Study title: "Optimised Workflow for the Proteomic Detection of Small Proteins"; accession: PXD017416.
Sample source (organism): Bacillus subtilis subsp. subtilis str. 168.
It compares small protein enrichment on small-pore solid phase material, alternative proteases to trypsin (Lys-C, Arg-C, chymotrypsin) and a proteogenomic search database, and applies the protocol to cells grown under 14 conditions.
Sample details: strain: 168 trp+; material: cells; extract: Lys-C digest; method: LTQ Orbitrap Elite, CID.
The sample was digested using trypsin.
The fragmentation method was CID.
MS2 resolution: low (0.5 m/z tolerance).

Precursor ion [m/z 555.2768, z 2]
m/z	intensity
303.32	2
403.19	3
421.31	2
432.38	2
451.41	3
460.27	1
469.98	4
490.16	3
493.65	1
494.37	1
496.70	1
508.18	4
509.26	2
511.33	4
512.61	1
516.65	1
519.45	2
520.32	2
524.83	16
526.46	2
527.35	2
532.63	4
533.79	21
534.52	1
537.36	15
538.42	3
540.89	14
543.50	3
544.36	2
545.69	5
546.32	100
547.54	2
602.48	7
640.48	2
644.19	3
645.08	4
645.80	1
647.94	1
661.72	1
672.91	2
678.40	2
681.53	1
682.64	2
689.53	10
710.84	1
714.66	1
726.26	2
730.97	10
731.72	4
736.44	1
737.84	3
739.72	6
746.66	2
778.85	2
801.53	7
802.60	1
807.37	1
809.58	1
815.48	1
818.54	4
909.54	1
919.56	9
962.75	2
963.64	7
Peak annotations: 432.38 y_4, 602.48 y_6 +GL, 689.53 y_7 +S, 818.54 y_8 +E, 919.56 y_9 +T, 421.31 b_3 +[+43.0058]-FTE, 508.18 b_4 +S, 678.40 b_6 +GL, 963.64 b_9 +EGV, 527.35 y_5-H2O, 801.53 y_8-NH3, 403.19 b_3-H2O, 537.36 a_5, 546.32 precursor-H2O²⁺, 509.26 b_4 M+1, 802.60 y_8-NH3 M+1
Assignment: [+43.0058]-FTESGLEGVK, good
Formula: C48H76N12O18; Calculated monoisotopic mass: 1108.5401 Da; Error: -0.9 ppm; Organism: Bacillus subtilis; Observed mass: 1108.539 Da